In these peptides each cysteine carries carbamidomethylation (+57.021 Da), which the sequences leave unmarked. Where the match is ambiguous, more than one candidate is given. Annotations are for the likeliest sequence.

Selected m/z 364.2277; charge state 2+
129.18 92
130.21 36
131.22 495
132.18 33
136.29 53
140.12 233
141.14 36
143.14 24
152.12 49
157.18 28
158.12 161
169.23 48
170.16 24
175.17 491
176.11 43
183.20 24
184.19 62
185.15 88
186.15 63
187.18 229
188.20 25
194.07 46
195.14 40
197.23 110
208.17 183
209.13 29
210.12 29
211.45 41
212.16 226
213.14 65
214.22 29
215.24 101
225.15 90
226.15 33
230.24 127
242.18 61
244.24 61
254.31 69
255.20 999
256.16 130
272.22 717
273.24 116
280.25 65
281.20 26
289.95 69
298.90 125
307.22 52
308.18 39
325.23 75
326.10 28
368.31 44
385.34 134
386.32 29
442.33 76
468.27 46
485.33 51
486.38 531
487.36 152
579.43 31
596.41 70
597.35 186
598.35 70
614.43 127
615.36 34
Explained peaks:
  175.17 y1
  614.43 y6
  215.24 b2
  385.34 b4
  157.18 y1-H2O
  158.12 y1-NH3
  325.23 y3-H2O
  596.41 y6-H2O
  597.35 y6-NH3
  298.90 y6-H2O(2+)
  197.23 b2-H2O
  187.18 a2
  244.24 a3
  272.22 y2 or b3
  386.32 b4 M+1
  598.35 y6-NH3 M+1
  615.36 y6 M+1
Matches:
* LTGLAPR: 75%

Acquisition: Sample: Rattus norvegicus. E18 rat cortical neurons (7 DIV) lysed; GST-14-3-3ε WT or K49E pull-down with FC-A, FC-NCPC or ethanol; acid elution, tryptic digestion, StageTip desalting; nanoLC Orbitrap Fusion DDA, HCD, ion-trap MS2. Recorded for this sample: material: cortical neuron lysate; time: 7 days in vitro; extract: GST-14-3-3 epsilon pull-down. Protease used: trypsin. The experiment used Orbitrap Fusion as its mass spectrometer. Fragment masses are of low resolution, good to about 0.5 m/z.